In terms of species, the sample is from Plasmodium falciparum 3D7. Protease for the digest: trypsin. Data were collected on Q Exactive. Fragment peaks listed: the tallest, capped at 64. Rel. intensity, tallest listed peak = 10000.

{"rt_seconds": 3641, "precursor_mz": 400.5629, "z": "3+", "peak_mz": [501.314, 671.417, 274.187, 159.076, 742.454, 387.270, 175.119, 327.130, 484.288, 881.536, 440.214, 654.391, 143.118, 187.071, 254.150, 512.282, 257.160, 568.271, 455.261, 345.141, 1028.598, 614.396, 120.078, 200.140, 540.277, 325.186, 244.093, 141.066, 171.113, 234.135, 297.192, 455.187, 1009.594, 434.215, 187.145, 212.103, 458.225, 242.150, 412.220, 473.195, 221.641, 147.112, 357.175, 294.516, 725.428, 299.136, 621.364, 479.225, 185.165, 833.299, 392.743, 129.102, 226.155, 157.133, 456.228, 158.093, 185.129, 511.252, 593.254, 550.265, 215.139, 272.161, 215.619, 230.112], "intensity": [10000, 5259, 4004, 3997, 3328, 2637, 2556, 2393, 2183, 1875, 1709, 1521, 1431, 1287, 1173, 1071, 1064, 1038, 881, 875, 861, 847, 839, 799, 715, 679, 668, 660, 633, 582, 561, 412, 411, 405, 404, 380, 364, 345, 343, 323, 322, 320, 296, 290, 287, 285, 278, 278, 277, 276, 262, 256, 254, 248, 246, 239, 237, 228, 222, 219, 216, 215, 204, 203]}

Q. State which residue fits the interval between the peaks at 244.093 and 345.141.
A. Difference 101.048, in line with threonine (T) (residue mass 101.048).

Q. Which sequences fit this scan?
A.
- DAGTIAGLNIVR 0.99

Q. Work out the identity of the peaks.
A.
- 501.314: y4
- 671.417: y6
- 274.187: y2
- 159.076: a2
- 742.454: y7
- 387.270: y3
- 175.119: y1
- 327.130: b4-H2O
- 484.288: y4-NH3
- 440.214: b5-H2O
- 654.391: y6-NH3
- 143.118: int(GL-CO)
- 187.071: b2
- 254.150: int(GTI-H2O)
- 257.160: y2-NH3
- 568.271: b7-H2O
- 345.141: b4
- 614.396: y5
- 244.093: b3
- 171.113: int(GL)
- 187.145: int(TI-CO)
- 212.103: int(AGT-H2O)
- 458.225: b5
- 242.150: int(IAG)
- 725.428: y7-NH3
- 157.133: int(IA-CO)
- 158.093: y1-NH3
- 185.129: int(IA)
- 511.252: b6-H2O
- 215.139: int(TI)
- 272.161: int(GTI)
- 230.112: int(AGT)

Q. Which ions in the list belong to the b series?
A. b2, b3, b4 and b5.

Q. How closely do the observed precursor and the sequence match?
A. -0.1 ppm, based on a calculated m/z of 400.5629.

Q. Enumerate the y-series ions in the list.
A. y1, y2, y3, y4, y5, y6 and y7.